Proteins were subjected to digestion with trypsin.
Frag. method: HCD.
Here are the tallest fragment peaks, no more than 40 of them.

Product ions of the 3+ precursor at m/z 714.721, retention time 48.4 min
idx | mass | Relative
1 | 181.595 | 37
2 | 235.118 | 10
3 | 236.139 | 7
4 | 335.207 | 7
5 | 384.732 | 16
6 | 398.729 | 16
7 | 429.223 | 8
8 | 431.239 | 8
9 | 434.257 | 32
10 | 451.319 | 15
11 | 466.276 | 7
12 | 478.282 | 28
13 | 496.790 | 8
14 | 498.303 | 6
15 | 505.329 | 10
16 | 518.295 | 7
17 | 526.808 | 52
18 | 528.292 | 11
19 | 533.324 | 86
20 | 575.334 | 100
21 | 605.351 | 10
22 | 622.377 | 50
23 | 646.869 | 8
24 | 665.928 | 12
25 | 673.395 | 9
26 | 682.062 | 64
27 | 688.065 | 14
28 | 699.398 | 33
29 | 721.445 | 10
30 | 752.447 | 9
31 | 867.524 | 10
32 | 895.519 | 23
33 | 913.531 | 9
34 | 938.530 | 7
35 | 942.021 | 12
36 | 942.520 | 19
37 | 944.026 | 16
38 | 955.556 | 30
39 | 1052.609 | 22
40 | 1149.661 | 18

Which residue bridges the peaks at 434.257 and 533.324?
Spacing 99.067 -> valine (V), residue mass 99.068.

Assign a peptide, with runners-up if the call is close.
(+304.21)-EVPS(+79.97)PVPPPHVPPRPR (almost certain, 99%)

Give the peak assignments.
- 235.118: internal PH
- 429.223: internal PPPH
- 431.239: internal PPHV
- 434.257: b1
- 478.282: y8++
- 505.329: a2
- 518.295: y9-NH3++
- 526.808: y9++
- 528.292: internal PPPHV
- 533.324: b2
- 575.334: y10++
- 605.351: y5-NH3
- 622.377: y5
- 673.395: y12++
- 682.062: p-H3PO4+++
- 699.398: b4-H3PO4
- 721.445: y6
- 895.519: b6-H3PO4
- 938.530: y8-NH3
- 955.556: y8
- 1052.609: y9
- 1149.661: y10

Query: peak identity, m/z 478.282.
The peak at m/z 478.282 belongs to y8++, i.e. the last 8 residues (PHVPPRPR), charge 2+.

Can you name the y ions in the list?
y5, y6, y8, y9, y10 and y12.

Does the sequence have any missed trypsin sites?
No missed cleavages.